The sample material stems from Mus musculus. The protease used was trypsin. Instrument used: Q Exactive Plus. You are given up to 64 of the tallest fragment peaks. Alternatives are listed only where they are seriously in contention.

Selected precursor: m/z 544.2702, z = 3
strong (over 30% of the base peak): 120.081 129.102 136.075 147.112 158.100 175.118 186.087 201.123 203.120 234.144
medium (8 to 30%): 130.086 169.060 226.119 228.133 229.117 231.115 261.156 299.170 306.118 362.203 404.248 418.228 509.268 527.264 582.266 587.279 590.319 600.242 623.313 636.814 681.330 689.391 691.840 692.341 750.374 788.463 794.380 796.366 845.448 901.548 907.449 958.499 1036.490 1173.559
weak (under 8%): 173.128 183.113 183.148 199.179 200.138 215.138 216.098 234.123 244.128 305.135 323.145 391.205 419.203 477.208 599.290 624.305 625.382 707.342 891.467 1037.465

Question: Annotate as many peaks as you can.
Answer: 129.102 (y1-H2O) | 130.086 (y1-NH3) | 147.112 (y1) | 203.120 (a2) | 231.115 (b2) | 234.144 (y2) | 404.248 (y4) | 587.279 (y10²⁺) | 636.814 (y11²⁺) | 691.840 (y12-H2O²⁺) | 692.341 (y12-H2O²⁺ M+1) | 707.342 (y6) | 750.374 (y13²⁺) | 907.449 (y8) | 1036.490 (y9) | 1173.559 (y10)

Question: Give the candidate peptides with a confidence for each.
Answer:
* MVQVHELSC(cam)E(me)GISK (probable)